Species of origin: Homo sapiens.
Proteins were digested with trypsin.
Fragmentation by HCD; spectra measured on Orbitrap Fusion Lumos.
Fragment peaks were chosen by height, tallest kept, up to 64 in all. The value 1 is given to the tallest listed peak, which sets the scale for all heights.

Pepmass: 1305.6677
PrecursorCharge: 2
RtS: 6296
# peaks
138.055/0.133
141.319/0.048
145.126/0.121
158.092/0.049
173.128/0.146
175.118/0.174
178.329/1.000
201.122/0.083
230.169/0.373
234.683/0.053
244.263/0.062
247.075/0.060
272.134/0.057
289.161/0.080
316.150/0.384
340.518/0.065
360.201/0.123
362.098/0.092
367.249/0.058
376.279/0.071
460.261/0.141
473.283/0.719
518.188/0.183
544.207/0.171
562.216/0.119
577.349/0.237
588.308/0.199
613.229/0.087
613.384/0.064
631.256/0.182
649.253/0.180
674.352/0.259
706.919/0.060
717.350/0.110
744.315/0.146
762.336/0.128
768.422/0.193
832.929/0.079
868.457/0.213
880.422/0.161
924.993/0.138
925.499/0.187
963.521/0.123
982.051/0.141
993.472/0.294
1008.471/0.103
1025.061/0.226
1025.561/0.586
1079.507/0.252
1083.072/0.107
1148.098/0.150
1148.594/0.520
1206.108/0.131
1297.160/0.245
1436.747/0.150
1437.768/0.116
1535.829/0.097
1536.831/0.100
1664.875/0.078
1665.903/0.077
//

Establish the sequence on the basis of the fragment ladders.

The precursor ion (m/z 1305.6677, charge 2+) has a neutral mass of 2609.321 Da.

From a start of water plus a proton (19.018), the y ions read from the C-terminal end:
y1 175.118: +156.100 = R
y2 289.161: +114.043 = N
y3 360.201: +71.040 = A
y4 473.283: +113.082 = L/I
y5 588.308: +115.025 = D
y6 717.350: +129.042 = E
y7 880.422: +163.072 = Y
y8 1008.471: +128.049 = Q
y9 1079.507: +71.036 = A
y10 1436.747: +357.240 = K(+229.16)
y11 1535.829: +99.082 = V
y12 1664.875: +129.046 = E
End of the y ladder to MH+: 945.45 = a stretch of undetermined residues

b ladder as read from the N-terminus, with a proton (1.007) as the base:
b2 201.122: +200.115 = a gap that could be L/I + S, or T + V
b3 316.150: +115.028 = D
b5 562.216: +246.066 = a gap that could be D + M
b6 649.253: +87.037 = S
b7 762.336: +113.083 = L/I

The complement of y 1664.875 lies 184.12 from b 762.336: a gap that could be A + L/I

From these steps alone: {200.115}D{246.066}SL{184.12}EVK[+229.1629]AQYEDLANR. Any L could be I.

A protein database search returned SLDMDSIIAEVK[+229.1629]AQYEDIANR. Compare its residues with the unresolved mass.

200.115: SL, 200.116 by calculation
246.066: MD, 246.067 by calculation
184.12: IA, 184.121 by calculation
Calculated mass 2609.321 Da; observed 2609.321 Da.

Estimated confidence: 0.99
Labelled peaks: [(175.118, "y1"), (289.161, "y2"), (360.201, "y3"), (473.283, "y4"), (588.308, "y5"), (717.350, "y6"), (880.422, "y7"), (1008.471, "y8"), (1079.507, "y9"), (1436.747, "y10"), (1535.829, "y11"), (768.422, "y11++"), (1664.875, "y12"), (832.929, "y12++"), (868.457, "y13++"), (924.993, "y14++"), (1025.061, "y16++"), (1148.098, "y18++"), (201.122, "b2"), (316.150, "b3"), (562.216, "b5"), (649.253, "b6"), (762.336, "b7"), (158.092, "y1-NH3"), (272.134, "y2-NH3"), (544.207, "b5-H2O"), (744.315, "b7-H2O"), (173.128, "a2"), (1297.160, "parent-NH3++"), (247.075, "int. DM"), (362.098, "int. DMD"), (230.169, "cleaved tag"), (925.499, "y14++ iso1"), (1536.831, "y11 iso1")]